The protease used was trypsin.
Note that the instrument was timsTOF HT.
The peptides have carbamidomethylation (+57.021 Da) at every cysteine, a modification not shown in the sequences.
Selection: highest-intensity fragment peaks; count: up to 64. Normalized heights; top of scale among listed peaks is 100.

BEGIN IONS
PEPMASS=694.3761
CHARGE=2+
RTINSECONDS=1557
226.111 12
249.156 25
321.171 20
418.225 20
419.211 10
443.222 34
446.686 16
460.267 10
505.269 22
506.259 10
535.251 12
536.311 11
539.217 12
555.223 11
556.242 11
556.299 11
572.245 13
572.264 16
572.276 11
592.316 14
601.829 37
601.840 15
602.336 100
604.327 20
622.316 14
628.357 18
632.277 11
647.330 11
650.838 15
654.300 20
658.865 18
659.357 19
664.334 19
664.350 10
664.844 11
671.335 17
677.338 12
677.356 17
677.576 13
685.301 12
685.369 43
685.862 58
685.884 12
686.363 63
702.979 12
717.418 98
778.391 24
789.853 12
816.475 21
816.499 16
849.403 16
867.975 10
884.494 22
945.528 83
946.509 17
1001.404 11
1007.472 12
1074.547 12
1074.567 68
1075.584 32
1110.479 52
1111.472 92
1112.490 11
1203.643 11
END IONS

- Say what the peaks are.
  y4 418.225
y5 505.269
y6 604.327
y7 717.418
y8 816.475
y9 945.528
y10 1074.567
y11 2+ 601.840
y12 2+ 658.865
b4 443.222
b5 572.264
b6 671.335
b6-NH3 654.300
parent-H2O 2+ 685.369
parent-NH3 2+ 685.862
parent-NH3 2+ M+1 686.363

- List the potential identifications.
  ANKEEVIVSGVDK [0.99]

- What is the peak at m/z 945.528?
  What appears at m/z 945.528 is y9, namely the last 9 residues (EVIVSGVDK), charge 1+.

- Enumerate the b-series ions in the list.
  b4, b5 and b6.